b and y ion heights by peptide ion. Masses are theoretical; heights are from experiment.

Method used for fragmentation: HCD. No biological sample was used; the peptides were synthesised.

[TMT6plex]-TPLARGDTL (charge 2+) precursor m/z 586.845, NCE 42
842.473;816 (y8)
745.420;69 (y7)
632.336;92 (y6)
612.392;345 (b4)
541.355;506 (b3)
521.298;92 (b8 2+)
470.774;1000 (b7 2+)
413.261;57 (b6 2+)
384.750;207 (b5 2+)
331.218;874 (b1)
233.150;149 (y2)
132.102;103 (y1)

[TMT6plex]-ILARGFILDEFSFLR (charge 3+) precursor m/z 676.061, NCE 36
1591.905;10 (b12)
1357.804;40 (b10)
1343.699;180 (y11)
1286.678;30 (y10)
1228.761;30 (b9)
1139.609;120 (y9)
1113.735;20 (b8)
1026.526;450 (y8)
1000.651;30 (b7)
926.532;130 (b14 2+)
913.441;460 (y7)
869.990;160 (b13 2+)
842.464;170 (y14 2+)
798.414;680 (y6)
796.456;520 (b12 2+)
785.922;30 (y13 2+)
752.940;260 (b11 2+)
750.404;10 (y12 2+)
683.477;10 (b4)
679.406;420 (b10 2+)
669.372;340 (y5)
614.884;1000 (b9 2+)
557.371;110 (b8 2+)
527.375;100 (b3)
522.303;130 (y4)
500.829;90 (b7 2+)
456.338;110 (b2)
444.287;70 (b6 2+)
435.271;50 (y3)
370.753;50 (b5 2+)
343.254;140 (b1)
342.242;180 (b4 2+)
288.203;60 (y2)
175.119;650 (y1)

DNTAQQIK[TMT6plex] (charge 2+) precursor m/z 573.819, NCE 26
816.514;120 (y5)
745.477;590 (y4)
658.279;100 (b6)
617.418;680 (y3)
530.221;70 (b5)
489.360;650 (y2)
402.162;90 (b4)
376.276;1000 (y1)
373.242;90 (y4 2+)
331.125;240 (b3)
230.077;90 (b2)

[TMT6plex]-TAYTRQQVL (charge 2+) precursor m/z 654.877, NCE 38
978.537;714 (y8)
907.500;428 (y7)
822.467;143 (b5)
744.436;143 (y6)
666.366;714 (b4)
589.330;714 (b8 2+)
565.318;1000 (b3)
539.796;1000 (b7 2+)
475.766;286 (b6 2+)
411.737;714 (b5 2+)
402.255;428 (b2)
331.218;714 (b1)
231.170;286 (y2)
132.102;143 (y1)

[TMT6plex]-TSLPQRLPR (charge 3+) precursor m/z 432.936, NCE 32
766.468;45 (y6)
561.845;182 (b8 2+)
531.334;864 (b3)
513.319;182 (b7 2+)
483.796;136 (y8 2+)
456.777;227 (b6 2+)
418.250;1000 (b2)
385.256;182 (y3)
383.738;91 (y6 2+)
331.218;91 (b1)
272.172;136 (y2)
271.182;91 (y4 2+)
175.119;818 (y1)

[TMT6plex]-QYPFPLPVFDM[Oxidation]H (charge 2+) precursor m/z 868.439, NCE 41
1433.767;20 (b10)
1171.671;30 (b8)
1072.603;10 (b7)
975.550;410 (b6)
862.466;70 (b5)
765.413;1000 (b4)
761.329;50 (y6)
618.345;170 (b3)
565.208;50 (y4)
521.292;970 (b2)
418.139;60 (y3)
358.229;780 (b1)
303.112;110 (y2)
156.077;680 (y1)

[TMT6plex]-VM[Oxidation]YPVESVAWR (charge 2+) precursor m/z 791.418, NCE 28
1407.718;40 (b10)
1253.598;130 (y10)
1221.639;150 (b9)
1150.602;60 (b8)
1106.563;170 (y9)
1051.533;60 (b7)
964.501;180 (b6)
943.500;450 (y8)
846.447;30 (y7)
835.459;70 (b5)
747.378;60 (y6)
639.337;310 (b3)
618.336;480 (y5)
531.304;30 (y4)
476.274;300 (b2)
432.235;70 (y3)
361.198;70 (y2)
329.239;1000 (b1)
175.119;660 (y1)

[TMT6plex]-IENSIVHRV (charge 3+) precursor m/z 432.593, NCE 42
786.456;20 (b5)
710.431;20 (y6)
673.372;290 (b4)
623.399;70 (y5)
586.340;630 (b3)
510.315;650 (y4)
472.297;750 (b2)
411.246;1000 (y3)
343.254;510 (b1)
274.187;170 (y2)
255.661;20 (y4 2+)
206.127;120 (y3 2+)

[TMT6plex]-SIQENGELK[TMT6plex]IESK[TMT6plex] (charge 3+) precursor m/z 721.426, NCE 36
1100.578;219 (b8)
987.494;561 (b7)
923.538;219 (y12 2+)
866.996;268 (y11 2+)
850.485;561 (b11 2+)
802.967;171 (y10 2+)
801.430;195 (b5)
785.964;244 (b10 2+)
738.445;488 (y9 2+)
729.422;1000 (b9 2+)
705.434;683 (y4)
687.387;244 (b4)
681.424;219 (y8 2+)
592.350;634 (y3)
588.392;610 (y6 2+)
558.345;171 (b3)
531.850;122 (y5 2+)
463.308;561 (y2)
430.286;268 (b2)
376.276;829 (y1)
317.202;708 (b1)

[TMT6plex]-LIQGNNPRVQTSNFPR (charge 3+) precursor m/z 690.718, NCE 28
948.490;383 (y8)
899.992;500 (b14 2+)
869.504;583 (b6)
864.450;683 (y15 2+)
849.421;217 (y7)
826.458;733 (b13 2+)
807.908;367 (y14 2+)
769.436;133 (b12 2+)
755.461;317 (b5)
743.879;167 (y13 2+)
725.920;133 (b11 2+)
721.363;283 (y6)
675.396;267 (b10 2+)
641.418;150 (b4)
620.315;217 (y5)
601.325;517 (y10 2+)
584.397;350 (b3)
561.833;417 (b8 2+)
456.338;633 (b2)
419.240;117 (y3)
343.254;1000 (b1)
272.172;467 (y2)
175.119;383 (y1)

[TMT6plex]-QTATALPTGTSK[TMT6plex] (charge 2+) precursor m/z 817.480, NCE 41
1276.731;30 (y11)
1175.683;30 (y10)
1104.646;50 (y9)
1013.583;10 (b8)
1003.599;70 (y8)
932.561;140 (y7)
819.477;1000 (y6)
815.482;360 (b6)
722.425;120 (y5)
702.398;880 (b5)
631.361;760 (b4)
621.377;250 (y4)
588.345;30 (y10 2+)
564.355;110 (y3)
530.314;420 (b3)
463.308;270 (y2)
459.276;410 (b2)
410.242;10 (y6 2+)
376.276;260 (y1)
358.229;630 (b1)

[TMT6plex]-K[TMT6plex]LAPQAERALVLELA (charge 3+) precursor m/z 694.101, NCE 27
1309.747;122 (y12)
996.661;49 (b5)
996.125;24 (b14 2+)
939.582;805 (b13 2+)
875.061;244 (b12 2+)
818.519;195 (b11 2+)
771.549;73 (b3)
768.985;98 (b10 2+)
676.924;24 (b8 2+)
598.874;49 (b7 2+)
498.834;49 (b5 2+)
445.266;49 (y4)
386.278;1000 (b3 2+)
350.760;122 (b2 2+)
332.182;49 (y3)
294.218;49 (b1 2+)
203.139;512 (y2)

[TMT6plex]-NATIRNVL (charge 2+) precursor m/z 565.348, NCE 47
786.483;60 (y7)
715.446;30 (y6)
629.382;270 (b4)
614.398;40 (y5)
516.298;1000 (b3)
501.314;80 (y4)
450.267;60 (b6 2+)
415.250;510 (b2)
393.745;80 (y7 2+)
393.245;240 (b5 2+)
345.213;50 (y3)
344.213;400 (b1)
231.170;70 (y2)
132.102;50 (y1)